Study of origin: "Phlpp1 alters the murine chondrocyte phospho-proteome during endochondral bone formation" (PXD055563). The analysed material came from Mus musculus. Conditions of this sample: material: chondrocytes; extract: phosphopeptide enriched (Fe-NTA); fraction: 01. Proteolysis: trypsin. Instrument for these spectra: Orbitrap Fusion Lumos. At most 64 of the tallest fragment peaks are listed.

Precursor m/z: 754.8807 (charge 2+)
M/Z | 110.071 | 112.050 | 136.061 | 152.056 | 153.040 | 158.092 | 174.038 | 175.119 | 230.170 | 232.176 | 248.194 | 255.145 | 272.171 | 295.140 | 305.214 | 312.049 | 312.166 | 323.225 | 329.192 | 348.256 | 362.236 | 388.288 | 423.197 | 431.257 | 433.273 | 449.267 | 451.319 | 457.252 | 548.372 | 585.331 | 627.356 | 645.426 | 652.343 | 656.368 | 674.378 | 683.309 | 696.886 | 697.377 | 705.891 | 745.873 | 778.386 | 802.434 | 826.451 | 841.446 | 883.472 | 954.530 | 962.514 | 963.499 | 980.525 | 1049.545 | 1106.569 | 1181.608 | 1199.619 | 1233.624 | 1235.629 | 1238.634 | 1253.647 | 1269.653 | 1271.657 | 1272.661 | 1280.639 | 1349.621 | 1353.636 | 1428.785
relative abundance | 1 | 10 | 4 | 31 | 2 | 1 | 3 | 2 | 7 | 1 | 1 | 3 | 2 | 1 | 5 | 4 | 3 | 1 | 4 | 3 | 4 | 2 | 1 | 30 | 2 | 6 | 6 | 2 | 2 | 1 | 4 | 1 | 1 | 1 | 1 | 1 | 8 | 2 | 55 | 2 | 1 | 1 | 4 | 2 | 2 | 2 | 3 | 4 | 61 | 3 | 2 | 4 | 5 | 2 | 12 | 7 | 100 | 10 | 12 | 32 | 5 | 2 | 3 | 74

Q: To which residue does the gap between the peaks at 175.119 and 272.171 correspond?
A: A difference of 97.052 is observed; it matches proline (P), residue mass 97.053.

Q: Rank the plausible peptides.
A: [+304.2071]-GS[+79.9663]PGAQGLQGPR
Confidence in the match: 0.99

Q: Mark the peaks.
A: 158.092 [y1-NH3]; 175.119 [y1]; 255.145 [y2-NH3]; 272.171 [y2]; 305.214 [tag ion]; 312.166 [y3-NH3]; 329.192 [y3]; 362.236 [b1]; 431.257 [b2-H3PO4]; 457.252 [y4]; 585.331 [b4-H3PO4]; 627.356 [y6]; 656.368 [b5-H3PO4]; 683.309 [b4]; 705.891 [precursor-H3PO4 2+]; 745.873 [precursor-H2O 2+]; 826.451 [y8]; 841.446 [b7-H3PO4]; 883.472 [y9]; 954.530 [b8-H3PO4]; 963.499 [y10-NH3]; 980.525 [y10]; 1049.545 [y11-H3PO4]